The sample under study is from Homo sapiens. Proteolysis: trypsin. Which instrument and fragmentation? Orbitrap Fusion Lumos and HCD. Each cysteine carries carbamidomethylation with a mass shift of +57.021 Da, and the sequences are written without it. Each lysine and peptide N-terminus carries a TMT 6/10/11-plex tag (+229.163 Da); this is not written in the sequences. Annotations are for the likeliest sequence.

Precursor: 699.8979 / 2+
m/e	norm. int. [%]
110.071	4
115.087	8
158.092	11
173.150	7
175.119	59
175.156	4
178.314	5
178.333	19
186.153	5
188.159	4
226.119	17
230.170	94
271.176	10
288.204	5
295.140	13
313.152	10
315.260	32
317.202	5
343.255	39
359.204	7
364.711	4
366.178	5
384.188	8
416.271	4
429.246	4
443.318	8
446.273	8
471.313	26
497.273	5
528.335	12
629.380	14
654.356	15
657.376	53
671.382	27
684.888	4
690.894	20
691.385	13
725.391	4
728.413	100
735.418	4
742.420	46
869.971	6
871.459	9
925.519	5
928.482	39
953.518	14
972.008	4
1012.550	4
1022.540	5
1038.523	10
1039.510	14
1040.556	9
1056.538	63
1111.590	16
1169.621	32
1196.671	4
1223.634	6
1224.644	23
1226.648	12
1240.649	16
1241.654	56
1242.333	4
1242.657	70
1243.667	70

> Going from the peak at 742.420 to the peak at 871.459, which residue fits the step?
Spacing 129.039 -> glutamate (E), residue mass 129.043.

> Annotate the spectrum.
158.09 [y1-NH3]; 175.12 [y1]; 226.12 [internal PQ]; 230.17 [intact tag]; 271.18 [y2-NH3]; 288.20 [y2]; 295.14 [internal PQS-H2O]; 313.15 [internal PQS]; 315.26 [a1]; 343.26 [b1]; 384.19 [internal APQS]; 429.25 [y4-NH3]; 443.32 [a2]; 446.27 [y4]; 471.31 [b2]; 497.27 [internal PQSAL]; 528.34 [b3]; 629.38 [a4]; 654.36 [y6-NH3]; 657.38 [b4]; 671.38 [y6]; 690.89 [precursor-H2O^2]; 691.39 [precursor-NH3^2]; 725.39 [y7-NH3]; 728.41 [b5]; 742.42 [y7]; 871.46 [y8]; 928.48 [y9]; 953.52 [b7]; 1022.54 [b8-H2O]; 1038.52 [y10-H2O]; 1039.51 [y10-NH3]; 1040.56 [b8]; 1056.54 [y10]; 1111.59 [b9]

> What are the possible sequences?
LQGEAPQSALR 0.99